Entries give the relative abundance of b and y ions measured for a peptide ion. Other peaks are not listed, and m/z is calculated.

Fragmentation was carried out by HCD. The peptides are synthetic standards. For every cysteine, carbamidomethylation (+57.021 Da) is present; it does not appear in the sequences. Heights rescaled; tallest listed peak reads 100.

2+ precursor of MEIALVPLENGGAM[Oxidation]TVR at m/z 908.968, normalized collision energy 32
175.119(3) "y1"
261.090(31) "b2"
374.174(26) "b3"
375.235(1) "y3"
445.212(46) "b4"
558.296(18) "b5"
580.790(10) "y11++"
630.324(2) "y12++"
650.329(1) "y6"
657.364(4) "b6"
707.350(3) "y7"
821.393(5) "y8"
950.436(4) "y9"
1063.520(3) "y10"
1160.573(100) "y11"
1259.641(13) "y12"
1372.725(4) "y13"
1443.762(2) "y14"

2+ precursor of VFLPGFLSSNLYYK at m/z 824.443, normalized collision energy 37
147.113(10) "y1"
247.144(100) "b2"
310.176(24) "y2"
360.228(3) "b3"
473.239(18) "y3"
586.324(8) "y4"
644.832(7) "y11++"
700.366(7) "y5"
701.374(3) "y12++"
787.398(11) "y6"
874.430(29) "y7"
987.515(16) "y8"
1134.583(7) "y9"
1191.604(16) "y10"
1288.657(18) "y11"

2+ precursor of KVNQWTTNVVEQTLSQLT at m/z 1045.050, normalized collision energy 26
120.066(8) "y1"
228.171(6) "b2"
233.150(21) "y2"
342.214(8) "b3"
361.208(37) "y3"
448.240(37) "y4"
470.272(17) "b4"
536.283(13) "b9++"
561.324(14) "y5"
585.817(13) "b10++"
650.338(21) "b11++"
656.352(39) "b5"
662.372(21) "y6"
714.367(25) "b12++"
757.399(34) "b6"
764.891(97) "b13++"
790.430(25) "y7"
821.433(23) "b14++"
858.447(21) "b7"
864.949(32) "b15++"
919.473(17) "y8"
928.979(24) "b16++"
972.490(23) "b8"
985.521(100) "b17++"
1018.542(11) "y9"
1071.558(70) "b9"
1170.627(85) "b10"
1299.669(35) "b11"
1427.728(10) "b12"
1528.775(4) "b13"
1641.859(1) "b14"

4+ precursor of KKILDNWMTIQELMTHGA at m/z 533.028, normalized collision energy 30
129.102(30) "b2++"
147.076(2) "y2"
242.186(3) "b4++"
257.197(3) "b2"
258.615(9) "y5++"
284.135(45) "y3"
315.157(13) "y6++"
370.281(4) "b3"
377.539(6) "b9+++"
385.183(44) "y4"
443.708(9) "y8++"
449.761(4) "b7++"
483.365(6) "b4"
500.934(3) "b12+++"
515.281(22) "b8++"
516.224(100) "y5"
565.805(79) "b9++"
598.392(5) "b5"
622.347(42) "b10++"
629.308(53) "y6"
686.376(30) "b11++"
750.898(41) "b12++"
758.350(54) "y7"
807.440(4) "b13++"
886.409(17) "y8"
898.515(4) "b7"
1029.555(4) "b8"
1130.603(9) "b9"

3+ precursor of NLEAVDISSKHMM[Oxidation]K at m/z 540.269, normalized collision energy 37
147.113(41) "y1"
228.134(64) "b2"
281.627(4) "y4++"
294.148(38) "y2"
357.177(22) "b3"
389.191(4) "y6++"
425.189(34) "y3"
432.707(25) "y7++"
489.249(40) "y8++"
546.762(47) "y9++"
562.248(57) "y4"
596.297(34) "y10++"
631.815(41) "y11++"
690.343(13) "y5"
696.336(31) "y12++"
752.879(4) "y13++"
777.375(29) "y6"
864.407(100) "y7"
977.491(27) "y8"
1092.518(49) "y9"
1191.586(6) "y10"

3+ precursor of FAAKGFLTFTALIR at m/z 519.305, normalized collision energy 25
175.119(6) "y1"
219.113(15) "b2"
287.190(11) "y5++"
288.203(11) "y2"
360.724(14) "y6++"
368.213(5) "b7++"
401.287(29) "y3"
411.248(3) "y7++"
418.737(18) "b8++"
472.324(64) "y4"
492.271(4) "b9++"
542.795(9) "b10++"
573.372(100) "y5"
622.335(9) "b6"
633.882(2) "y11++"
669.401(22) "y12++"
704.919(8) "y13++"
720.440(46) "y6"
735.419(29) "b7"
821.488(14) "y7"
836.466(45) "b8"
983.535(10) "b9"
1138.662(3) "y10"

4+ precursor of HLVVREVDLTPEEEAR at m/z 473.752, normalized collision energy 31
175.119(8) "y1"
246.156(18) "y2"
251.150(26) "b2"
350.219(4) "b3"
365.672(45) "y6++"
367.719(3) "b6++"
375.199(12) "y3"
417.253(4) "b7++"
474.767(100) "b8++"
504.241(39) "y4"
531.309(40) "b9++"
581.833(15) "b10++"
633.284(32) "y5"
730.337(48) "y6"
948.526(15) "b8"
1061.610(6) "b9"

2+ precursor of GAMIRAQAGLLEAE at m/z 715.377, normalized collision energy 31
129.066(2) "b2"
148.060(40) "y1"
219.098(58) "y2"
260.106(5) "b3"
348.140(10) "y3"
428.727(10) "b9++"
461.224(6) "y4"
485.269(29) "b10++"
529.292(11) "b5"
541.811(14) "b11++"
600.329(6) "b6"
606.332(8) "b12++"
728.387(22) "b7"
799.424(18) "b8"
856.446(36) "b9"
969.530(100) "b10"
1057.564(6) "y10"
1082.614(46) "b11"
1170.648(4) "y11"
1211.656(43) "b12"
1282.694(5) "b13"

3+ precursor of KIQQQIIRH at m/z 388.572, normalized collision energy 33
156.077(44) "y1"
213.135(2) "y3++"
242.186(16) "b2"
249.655(6) "b4++"
269.677(3) "y4++"
312.178(31) "y2"
370.245(21) "b3"
425.262(100) "y3"
498.303(16) "b4"
538.346(44) "y4"
626.362(5) "b5"
666.405(18) "y5"
794.463(11) "y6"

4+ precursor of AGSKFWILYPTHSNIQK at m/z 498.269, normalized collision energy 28
129.066(4) "b2"
147.113(13) "y1"
275.171(4) "y2"
308.835(3) "y8+++"
339.174(5) "b6++"
344.193(2) "b4"
363.189(4) "y9+++"
363.698(10) "y6++"
388.255(1) "y3"
414.222(8) "y7++"
462.749(100) "y8++"
491.261(7) "b5"
544.280(50) "y9++"
589.330(14) "y5"
592.326(3) "y14+++"
600.822(19) "y10++"
640.344(11) "y16+++"
657.364(4) "y11++"
677.341(41) "b6"
726.389(12) "y6"
750.404(5) "y12++"
790.425(31) "b7"
823.938(1) "y13++"
827.437(10) "y7"
903.509(10) "b8"
924.490(31) "y8"
1087.553(2) "y9"

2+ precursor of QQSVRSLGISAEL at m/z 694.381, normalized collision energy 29
132.102(44) "y1"
257.124(23) "b2"
261.145(36) "y2"
344.156(11) "b3"
400.225(11) "b7++"
419.214(22) "y4"
485.277(16) "b9++"
528.793(27) "b10++"
564.312(19) "b11++"
628.833(39) "b12++"
799.442(45) "b7"
856.464(22) "b8"
945.536(23) "y9"
969.548(100) "b9"
1056.580(39) "b10"
1127.617(78) "b11"
1131.637(72) "y11"
1256.659(19) "b12"

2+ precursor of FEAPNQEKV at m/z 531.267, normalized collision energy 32
118.086(2) "y1"
246.181(8) "y2"
277.118(100) "b2"
348.155(13) "b3"
357.693(24) "y6++"
375.224(4) "y3"
393.211(12) "y7++"
503.282(6) "y4"
617.325(11) "y5"
687.310(2) "b6"
714.378(74) "y6"
785.415(85) "y7"
816.352(2) "b7"
914.458(15) "y8"